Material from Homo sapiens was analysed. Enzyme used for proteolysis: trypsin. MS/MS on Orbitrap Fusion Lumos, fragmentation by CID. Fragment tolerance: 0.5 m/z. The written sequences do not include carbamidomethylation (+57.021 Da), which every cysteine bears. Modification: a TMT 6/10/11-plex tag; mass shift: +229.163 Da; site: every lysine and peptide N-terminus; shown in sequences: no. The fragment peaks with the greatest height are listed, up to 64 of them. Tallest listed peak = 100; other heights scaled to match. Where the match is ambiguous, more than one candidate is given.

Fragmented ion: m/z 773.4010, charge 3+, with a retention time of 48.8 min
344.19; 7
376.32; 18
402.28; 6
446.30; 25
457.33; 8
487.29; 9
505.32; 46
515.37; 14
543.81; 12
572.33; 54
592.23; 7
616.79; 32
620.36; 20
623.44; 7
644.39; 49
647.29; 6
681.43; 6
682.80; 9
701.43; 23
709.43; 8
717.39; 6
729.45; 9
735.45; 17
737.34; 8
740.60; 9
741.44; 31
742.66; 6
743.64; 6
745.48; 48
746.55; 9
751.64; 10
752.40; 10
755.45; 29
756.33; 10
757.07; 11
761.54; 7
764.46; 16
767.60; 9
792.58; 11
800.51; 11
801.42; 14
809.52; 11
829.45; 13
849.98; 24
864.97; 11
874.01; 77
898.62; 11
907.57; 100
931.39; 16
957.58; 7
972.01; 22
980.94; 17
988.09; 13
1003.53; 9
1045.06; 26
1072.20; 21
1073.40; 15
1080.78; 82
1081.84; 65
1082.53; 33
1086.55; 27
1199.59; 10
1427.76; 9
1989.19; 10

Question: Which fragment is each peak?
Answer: {"344.19": "b(1)+", "376.32": "y(1)+", "446.30": "y(5)++", "457.33": "b(2)+", "487.29": "y(2)-H2O+", "505.32": "y(2)+", "543.81": "b(7)++", "572.33": "b(3)+", "616.79": "y(8)++", "620.36": "y(3)+", "681.43": "y(9)++", "701.43": "b(4)+", "717.39": "y(4)-H2O+", "735.45": "y(4)+", "745.48": "y(10)++", "767.60": "precursor-H2O+++", "792.58": "b(11)++", "800.51": "y(11)-H2O++", "801.42": "a(5)+", "809.52": "y(11)++", "829.45": "b(5)+", "849.98": "b(12)++", "864.97": "y(12)-H2O++", "874.01": "y(12)++", "898.62": "b(13)-H2O++", "907.57": "b(13)++", "931.39": "y(13)++", "957.58": "b(6)+", "972.01": "b(14)++", "988.09": "y(14)++", "1003.53": "y(6)-NH3+", "1086.55": "b(7)+", "1199.59": "b(8)+", "1427.76": "b(10)+"}

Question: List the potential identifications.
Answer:
  NLDEQQELVERDDEK [0.99]